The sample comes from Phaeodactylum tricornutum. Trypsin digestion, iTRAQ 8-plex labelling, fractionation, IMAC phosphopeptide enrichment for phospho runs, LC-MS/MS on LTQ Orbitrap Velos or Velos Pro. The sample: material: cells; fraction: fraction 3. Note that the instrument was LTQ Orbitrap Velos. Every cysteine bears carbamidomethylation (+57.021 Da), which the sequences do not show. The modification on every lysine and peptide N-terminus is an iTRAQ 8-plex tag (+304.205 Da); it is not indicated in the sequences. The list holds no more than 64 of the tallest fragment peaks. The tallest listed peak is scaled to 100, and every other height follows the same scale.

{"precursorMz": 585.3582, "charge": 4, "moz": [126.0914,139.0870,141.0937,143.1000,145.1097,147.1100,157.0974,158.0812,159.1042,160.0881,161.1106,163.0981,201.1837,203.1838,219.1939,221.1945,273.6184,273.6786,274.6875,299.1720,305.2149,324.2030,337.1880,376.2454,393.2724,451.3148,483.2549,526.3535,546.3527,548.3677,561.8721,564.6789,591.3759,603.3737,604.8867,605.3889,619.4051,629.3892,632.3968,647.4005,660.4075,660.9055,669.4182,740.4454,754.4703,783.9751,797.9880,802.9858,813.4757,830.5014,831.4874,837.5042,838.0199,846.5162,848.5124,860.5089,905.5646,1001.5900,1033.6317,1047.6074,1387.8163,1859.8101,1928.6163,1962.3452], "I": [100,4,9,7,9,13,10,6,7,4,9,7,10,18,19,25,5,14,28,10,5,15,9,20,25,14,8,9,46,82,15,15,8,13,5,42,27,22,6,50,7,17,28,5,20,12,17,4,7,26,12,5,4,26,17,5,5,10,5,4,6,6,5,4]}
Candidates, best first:
#1 PS[Phospho]KQSAKAPK (confidence 60%)
#2 PSKQS[Phospho]AKAPK (confidence 25%)
Too few site-determining ions to place the modification firmly.
Annotation (best match):
274.6875  y2(2+)
305.2149  intact tag
451.3148  y1
526.3535  y4(2+)
548.3677  y2
561.8721  y5(2+)
591.3759  SAK internal
605.3889  y6(2+)
619.4051  y3
660.4075  y7-18(2+)
660.9055  y7-17(2+)
669.4182  y7(2+)